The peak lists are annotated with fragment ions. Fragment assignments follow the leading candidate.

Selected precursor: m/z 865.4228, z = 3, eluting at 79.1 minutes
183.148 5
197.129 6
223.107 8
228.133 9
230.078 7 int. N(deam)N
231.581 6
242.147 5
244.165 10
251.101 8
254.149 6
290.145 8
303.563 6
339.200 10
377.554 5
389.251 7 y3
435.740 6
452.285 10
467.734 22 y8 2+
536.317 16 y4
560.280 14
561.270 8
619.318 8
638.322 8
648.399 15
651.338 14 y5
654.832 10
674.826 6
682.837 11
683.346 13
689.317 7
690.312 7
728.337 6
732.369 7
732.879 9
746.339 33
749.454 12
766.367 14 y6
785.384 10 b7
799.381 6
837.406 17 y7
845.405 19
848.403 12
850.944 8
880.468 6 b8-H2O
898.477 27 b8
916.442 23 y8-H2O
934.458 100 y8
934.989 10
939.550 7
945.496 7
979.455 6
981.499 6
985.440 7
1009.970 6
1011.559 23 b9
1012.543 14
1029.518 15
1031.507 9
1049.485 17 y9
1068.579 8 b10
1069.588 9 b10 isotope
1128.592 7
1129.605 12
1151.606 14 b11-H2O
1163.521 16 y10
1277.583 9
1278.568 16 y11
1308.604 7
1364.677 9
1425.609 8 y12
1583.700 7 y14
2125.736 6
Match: FLTHTQGLLGTFN(deam)NDPADDFTLR, 90%; FLTHTQGLLGTFNN(deam)DPADDFTLR, 5%
The site of the modification is ambiguous.
Elemental formula: C116H172N30O38
Calculated mass: 2593.2449 Da
Precursor mass error: +0.7 ppm
Explained intensity: 45%
Residues whose order the peaks leave open: F1-G7, T21-R23

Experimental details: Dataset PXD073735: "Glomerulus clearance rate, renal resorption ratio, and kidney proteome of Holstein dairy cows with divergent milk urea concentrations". The sample was prepared from Bos taurus. The sample: strain: German Holstein; material: kidney cortex and medulla; medium: total mixed ration, 15% crude protein. The enzyme used for digestion was trypsin. These spectra were measured on Q Exactive HF.